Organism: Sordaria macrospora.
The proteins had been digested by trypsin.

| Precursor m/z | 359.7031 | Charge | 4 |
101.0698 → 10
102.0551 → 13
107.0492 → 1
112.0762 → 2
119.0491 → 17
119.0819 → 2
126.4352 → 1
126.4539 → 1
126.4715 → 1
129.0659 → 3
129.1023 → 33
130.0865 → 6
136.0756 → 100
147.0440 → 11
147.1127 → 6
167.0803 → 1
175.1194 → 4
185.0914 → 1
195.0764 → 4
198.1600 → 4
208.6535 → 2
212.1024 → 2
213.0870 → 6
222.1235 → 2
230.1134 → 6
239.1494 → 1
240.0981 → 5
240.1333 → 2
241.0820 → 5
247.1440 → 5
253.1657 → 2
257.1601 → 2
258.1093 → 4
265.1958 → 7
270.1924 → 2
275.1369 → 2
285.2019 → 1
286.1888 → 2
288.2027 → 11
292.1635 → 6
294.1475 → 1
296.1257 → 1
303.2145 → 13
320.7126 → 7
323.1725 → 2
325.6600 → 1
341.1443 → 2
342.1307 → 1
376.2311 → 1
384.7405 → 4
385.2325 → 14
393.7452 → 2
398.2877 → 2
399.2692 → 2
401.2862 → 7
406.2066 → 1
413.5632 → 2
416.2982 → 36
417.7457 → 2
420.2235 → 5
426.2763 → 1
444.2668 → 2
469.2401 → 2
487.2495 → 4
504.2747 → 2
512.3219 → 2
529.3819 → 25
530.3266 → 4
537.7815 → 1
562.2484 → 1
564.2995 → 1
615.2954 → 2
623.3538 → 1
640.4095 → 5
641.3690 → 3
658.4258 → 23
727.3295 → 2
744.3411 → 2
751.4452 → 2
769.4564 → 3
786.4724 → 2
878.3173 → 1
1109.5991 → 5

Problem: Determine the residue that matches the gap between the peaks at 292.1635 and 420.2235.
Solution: Peak-to-peak difference 128.0600; matches glutamine (Q), residue mass 128.0586.

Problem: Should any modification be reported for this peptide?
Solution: No, none to report.

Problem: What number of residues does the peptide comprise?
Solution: 11 amino acid residues.

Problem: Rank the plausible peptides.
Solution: YKQETQELLRK - very strong

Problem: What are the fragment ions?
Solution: immonium Q = 101.0698, immonium E = 102.0551, y1-H2O = 129.1023, y1-NH3 = 130.0865, immonium Y = 136.0756, y1 = 147.1127, y3²⁺ = 208.6535, int(TQ-H2O) = 212.1024, int(TQ) = 230.1134, int(QE-H2O) = 240.0981, int(KQ) = 257.1601, int(QE) = 258.1093, y4²⁺ = 265.1958, int(LR) = 270.1924, b4²⁺ = 275.1369, y2-H2O = 285.2019, y2-NH3 = 286.1888, b2 = 292.1635, y2 = 303.2145, y5-H2O²⁺ = 320.7126, b5²⁺ = 325.6600, y6-H2O²⁺ = 384.7405, y6-NH3²⁺ = 385.2325, y6²⁺ = 393.7452, y3-H2O = 398.2877, y3-NH3 = 399.2692, y3 = 416.2982, b3 = 420.2235, y7²⁺ = 444.2668, int(KQET) = 487.2495, int(ELLR) = 512.3219, y4 = 529.3819, y9-NH3²⁺ = 564.2995, y5-H2O = 640.4095, y5 = 658.4258, y6-NH3 = 769.4564, y6 = 786.4724

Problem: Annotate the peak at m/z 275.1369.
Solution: The ion b4²⁺ accounts for m/z 275.1369: the first 4 residues (YKQE), charge 2+.

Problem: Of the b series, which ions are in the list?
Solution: b2, b3, b4 and b5.